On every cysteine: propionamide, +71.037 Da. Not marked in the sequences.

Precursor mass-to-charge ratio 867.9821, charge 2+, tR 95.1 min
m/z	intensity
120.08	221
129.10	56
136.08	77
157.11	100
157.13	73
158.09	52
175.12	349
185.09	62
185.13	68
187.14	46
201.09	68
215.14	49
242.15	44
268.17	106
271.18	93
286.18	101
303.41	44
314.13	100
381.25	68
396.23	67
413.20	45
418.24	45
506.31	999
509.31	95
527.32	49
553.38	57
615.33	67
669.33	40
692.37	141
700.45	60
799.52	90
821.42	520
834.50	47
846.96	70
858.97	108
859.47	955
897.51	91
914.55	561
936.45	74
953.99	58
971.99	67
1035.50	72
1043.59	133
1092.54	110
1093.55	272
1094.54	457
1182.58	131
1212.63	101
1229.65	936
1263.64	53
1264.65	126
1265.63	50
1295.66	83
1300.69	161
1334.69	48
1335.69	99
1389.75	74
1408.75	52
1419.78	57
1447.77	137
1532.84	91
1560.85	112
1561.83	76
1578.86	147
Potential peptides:
* RGLLLFVDEADAFLR | 99%
Modifications: none | Elemental formula: C80H127N21O22 | Calculated monoisotopic mass: 1733.9465 Da | Mass error: +1.8 ppm | Matched intensity: 70% | Order not shown by the fragments: G2-L3, A10-D11
Assignments:
y1: 175.12
y4: 506.31
y6: 692.37
y7: 821.42
y8: 936.45
y9: 1035.50
y10: 1182.58
y11: 1295.66
y12: 1408.75
y14: 1578.86
b5: 553.38
b6: 700.45
b7: 799.52
b8: 914.55
b9: 1043.59
b11: 1229.65
b11^2: 615.33
b12: 1300.69
b13: 1447.77
b14: 1560.85
y1-18: 157.11
y1-17: 158.09
y2-17: 271.18
y3-17: 418.24
y14-17: 1561.83
b11-17: 1212.63
a14: 1532.84
precursor-18^2: 858.97
precursor-17^2: 859.47
internal EA: 201.09
Imm-F: 120.08

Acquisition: Sampled organism(s): Homo sapiens. Sample conditions: material: anti-Flag immunoprecipitate from whole-cell lysate; extract: Flag affinity pull-down, SDS-PAGE gel bands. The enzyme used for digestion was trypsin. Mass spectrometer Q Exactive HF, fragmentation HCD.